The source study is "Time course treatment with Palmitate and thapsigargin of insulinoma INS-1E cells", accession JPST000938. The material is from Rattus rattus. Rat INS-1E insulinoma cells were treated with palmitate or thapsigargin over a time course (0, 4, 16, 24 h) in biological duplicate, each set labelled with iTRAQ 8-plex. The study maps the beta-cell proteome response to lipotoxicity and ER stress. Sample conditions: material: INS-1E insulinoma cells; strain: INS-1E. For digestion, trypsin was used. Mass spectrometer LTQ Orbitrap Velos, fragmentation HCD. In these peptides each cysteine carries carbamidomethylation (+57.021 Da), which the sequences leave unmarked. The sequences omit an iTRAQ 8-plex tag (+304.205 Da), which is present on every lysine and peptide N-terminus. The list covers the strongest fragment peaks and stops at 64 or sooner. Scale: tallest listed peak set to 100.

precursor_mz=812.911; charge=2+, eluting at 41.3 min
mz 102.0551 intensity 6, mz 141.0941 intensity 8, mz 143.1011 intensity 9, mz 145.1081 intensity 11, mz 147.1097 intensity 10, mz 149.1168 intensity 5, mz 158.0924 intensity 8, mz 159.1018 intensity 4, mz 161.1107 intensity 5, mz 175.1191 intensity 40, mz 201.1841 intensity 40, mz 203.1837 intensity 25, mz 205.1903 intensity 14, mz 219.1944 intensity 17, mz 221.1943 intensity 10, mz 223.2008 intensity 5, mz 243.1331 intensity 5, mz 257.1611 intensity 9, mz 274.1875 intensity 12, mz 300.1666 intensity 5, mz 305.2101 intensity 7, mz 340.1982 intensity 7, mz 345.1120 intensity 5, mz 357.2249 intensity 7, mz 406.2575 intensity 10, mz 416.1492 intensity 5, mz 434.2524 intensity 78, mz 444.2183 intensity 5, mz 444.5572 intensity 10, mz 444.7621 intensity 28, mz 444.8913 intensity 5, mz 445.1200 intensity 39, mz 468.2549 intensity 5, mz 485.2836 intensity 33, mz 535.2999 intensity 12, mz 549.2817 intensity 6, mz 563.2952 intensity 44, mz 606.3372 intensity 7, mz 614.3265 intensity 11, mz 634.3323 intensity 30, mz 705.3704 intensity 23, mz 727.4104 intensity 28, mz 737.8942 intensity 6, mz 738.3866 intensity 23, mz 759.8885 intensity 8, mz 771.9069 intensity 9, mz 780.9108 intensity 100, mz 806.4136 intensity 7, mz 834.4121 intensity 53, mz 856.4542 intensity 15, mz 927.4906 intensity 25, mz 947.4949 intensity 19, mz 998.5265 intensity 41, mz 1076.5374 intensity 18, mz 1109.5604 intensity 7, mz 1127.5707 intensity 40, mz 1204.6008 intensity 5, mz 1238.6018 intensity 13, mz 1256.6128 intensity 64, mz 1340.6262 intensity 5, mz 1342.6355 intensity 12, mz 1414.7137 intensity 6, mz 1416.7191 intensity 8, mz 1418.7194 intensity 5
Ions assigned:
175.1191: y1+ +R
274.1875: y2+ +V
549.2817: y4+ +QM[Oxidation]
434.2524: b1+ +E
563.2952: b2+ +E
634.3323: b3+ +A
705.3704: b4+ +A
834.4121: b5+ +E
947.4949: b6+ +I
1076.5374: b7+ +E
1204.6008: b8+ +Q
158.0924: y1-NH3+
257.1611: y2-NH3+
357.2249: y3-CH4SO+
485.2836: y4-CH4SO+
614.3265: y5-CH4SO+
727.4104: y6-CH4SO+
856.4542: y7-CH4SO+
927.4906: y8-CH4SO+
998.5265: y9-CH4SO+
1127.5707: y10-CH4SO+
406.2575: a1+
535.2999: a2+
606.3372: a3+
806.4136: a5+
780.9108: precursor-CH4SO++
102.0551: immonium E
305.2101: intact tag
Best match: EEAAEIEQM[Oxidation]VR, 99%
Modifications: oxidation on M9
Elemental formula: C60[13C]7H113N18[15N]O25S
Monoisotopic mass: 1623.8081 Da
Observed mass: 1623.807 Da
Stretches of unproven order: none